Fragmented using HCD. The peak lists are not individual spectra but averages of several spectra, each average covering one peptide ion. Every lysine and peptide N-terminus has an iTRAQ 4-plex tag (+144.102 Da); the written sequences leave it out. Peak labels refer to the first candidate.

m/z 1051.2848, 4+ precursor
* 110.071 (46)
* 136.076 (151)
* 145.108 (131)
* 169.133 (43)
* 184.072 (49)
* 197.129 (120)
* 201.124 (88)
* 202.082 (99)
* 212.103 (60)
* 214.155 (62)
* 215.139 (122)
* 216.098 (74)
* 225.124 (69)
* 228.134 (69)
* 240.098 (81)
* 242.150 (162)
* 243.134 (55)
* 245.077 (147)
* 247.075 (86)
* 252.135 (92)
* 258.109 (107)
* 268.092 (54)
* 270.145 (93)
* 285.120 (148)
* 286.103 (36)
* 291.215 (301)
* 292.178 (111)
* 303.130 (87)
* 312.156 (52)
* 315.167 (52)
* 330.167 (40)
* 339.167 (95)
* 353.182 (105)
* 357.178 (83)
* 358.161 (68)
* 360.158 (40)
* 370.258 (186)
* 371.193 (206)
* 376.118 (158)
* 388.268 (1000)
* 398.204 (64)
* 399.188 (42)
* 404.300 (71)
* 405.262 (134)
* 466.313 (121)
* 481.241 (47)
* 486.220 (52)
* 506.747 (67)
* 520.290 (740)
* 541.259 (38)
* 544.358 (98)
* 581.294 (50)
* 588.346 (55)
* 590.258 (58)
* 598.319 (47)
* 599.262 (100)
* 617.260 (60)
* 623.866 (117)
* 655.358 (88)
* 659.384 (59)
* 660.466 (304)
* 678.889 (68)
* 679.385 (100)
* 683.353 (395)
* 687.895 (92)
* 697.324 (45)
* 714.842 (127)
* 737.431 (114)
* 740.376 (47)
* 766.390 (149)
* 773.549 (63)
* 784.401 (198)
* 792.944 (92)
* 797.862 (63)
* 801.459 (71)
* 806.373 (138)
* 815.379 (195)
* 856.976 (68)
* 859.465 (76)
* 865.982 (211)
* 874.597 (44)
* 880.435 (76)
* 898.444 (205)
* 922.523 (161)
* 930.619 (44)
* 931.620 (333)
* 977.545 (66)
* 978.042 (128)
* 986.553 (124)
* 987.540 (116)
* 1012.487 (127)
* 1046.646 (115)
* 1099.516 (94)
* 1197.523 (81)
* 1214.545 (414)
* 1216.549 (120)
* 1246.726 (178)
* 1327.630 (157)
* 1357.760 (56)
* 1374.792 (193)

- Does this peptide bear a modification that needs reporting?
  No, none to report.

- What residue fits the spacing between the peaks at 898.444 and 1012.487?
  It works out to 114.043, which fits asparagine (N) (residue mass 114.043).

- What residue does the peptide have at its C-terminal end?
  K, that is, lysine.

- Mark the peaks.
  {"291.22": "y1", "388.27": "y2", "660.47": "y3", "773.55": "y4", "874.60": "y5", "931.62": "y6", "466.31": "y6 2+", "1046.65": "y7", "588.35": "y8 2+", "1246.73": "y9", "623.87": "y9 2+", "1374.79": "y10", "687.90": "y10 2+", "737.43": "y11 2+", "801.46": "y12 2+", "865.98": "y13 2+", "922.52": "y14 2+", "986.55": "y15 2+", "292.18": "b1", "405.26": "b2", "520.29": "b3", "683.35": "b4", "784.40": "b5", "898.44": "b6", "1012.49": "b7", "1099.52": "b8", "1214.55": "b9", "1327.63": "b10", "370.26": "y2-H2O", "1357.76": "y10-NH3", "678.89": "y10-H2O 2+", "679.39": "y10-NH3 2+", "792.94": "y12-NH3 2+", "856.98": "y13-H2O 2+", "977.55": "y15-H2O 2+", "978.04": "y15-NH3 2+", "766.39": "b5-H2O", "880.44": "b6-H2O", "1197.52": "b9-NH3", "655.36": "a4", "184.07": "internal NS-H2O", "197.13": "internal IT-H2O", "201.12": "internal SL", "202.08": "internal NS", "214.16": "internal IQ-CO", "215.14": "internal IT", "216.10": "internal TN", "225.12": "internal EI-H2O", "228.13": "internal QV", "240.10": "internal EQ-H2O", "242.15": "internal IQ", "243.13": "internal EI", "245.08": "internal DE", "247.08": "internal MD", "258.11": "internal EQ", "285.12": "internal TNS-H2O", "303.13": "internal TNS", "312.16": "internal DIT-H2O", "315.17": "internal NSL", "330.17": "internal DIT", "339.17": "internal EQV-H2O", "353.18": "internal EIQ-H2O", "357.18": "internal EQV", "358.16": "internal DEI", "360.16": "internal LMD", "371.19": "internal EIQ", "376.12": "internal MDE", "486.22": "internal DEIQ", "544.36": "internal GTIK", "136.08": "imm(Y)", "145.11": "tag ion"}

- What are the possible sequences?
  FIDYTNNSDITNSLMDEIQIEQVQAEDGTIKPK [near certain, 99%]